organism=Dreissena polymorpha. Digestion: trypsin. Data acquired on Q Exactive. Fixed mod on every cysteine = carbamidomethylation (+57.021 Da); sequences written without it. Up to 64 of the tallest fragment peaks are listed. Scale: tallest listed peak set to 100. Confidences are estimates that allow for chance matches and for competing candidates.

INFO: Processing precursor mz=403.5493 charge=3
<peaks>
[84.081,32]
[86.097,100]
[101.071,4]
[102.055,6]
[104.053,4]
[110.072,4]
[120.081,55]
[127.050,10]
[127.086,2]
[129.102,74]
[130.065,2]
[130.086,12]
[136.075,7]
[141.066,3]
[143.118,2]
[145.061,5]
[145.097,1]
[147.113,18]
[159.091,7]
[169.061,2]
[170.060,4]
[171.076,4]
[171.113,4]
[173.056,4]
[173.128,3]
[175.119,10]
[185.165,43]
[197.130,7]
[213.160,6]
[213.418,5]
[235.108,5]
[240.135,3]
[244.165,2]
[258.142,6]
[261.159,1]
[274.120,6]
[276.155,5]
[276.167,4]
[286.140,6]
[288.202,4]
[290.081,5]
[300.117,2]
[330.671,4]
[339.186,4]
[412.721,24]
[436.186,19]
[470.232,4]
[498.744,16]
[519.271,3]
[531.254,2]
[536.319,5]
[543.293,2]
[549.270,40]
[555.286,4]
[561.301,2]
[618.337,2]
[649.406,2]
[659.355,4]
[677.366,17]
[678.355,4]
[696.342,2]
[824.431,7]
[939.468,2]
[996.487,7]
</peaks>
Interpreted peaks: 86.097 [immonium L/I]; 129.102 [y1-H2O]; 120.081 [immonium F]; 185.165 [a2]; 549.270 [y4]; 84.081 [immonium K-NH3]; 412.721 [y6++]; 436.186 [y3]; 147.113 [y1]; 677.366 [y5]; 498.744 [y8++]; 130.086 [y1-NH3]; 824.431 [y6]; 996.487 [y8]; 286.140 [int. IGD]; 258.142 [y2-H2O]; 213.160 [b2]; 102.055 [immonium E]; 274.120 [int. LC]; 290.081 [int. CE]; 276.155 [y2]; 145.061 [int. GD-CO]; 470.232 [y7++]; 171.113 [int. IG]; 173.056 [int. GD]; 330.671 [y5-NH3++]; 339.186 [y5++]; 555.286 [y9++]; 659.355 [y5-H2O]; 143.118 [int. IG-CO]; 939.468 [y7]; 531.254 [y4-H2O]
Top hit: VIGDFKLCEK 99%
Modified residues: only the fixed ones
Monoisotopic mass: 1207.6271 Da
Mass error: -0.8 ppm
Backbone bonds with an ion: 9 of 9
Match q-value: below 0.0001
Observed mass: 1207.626 Da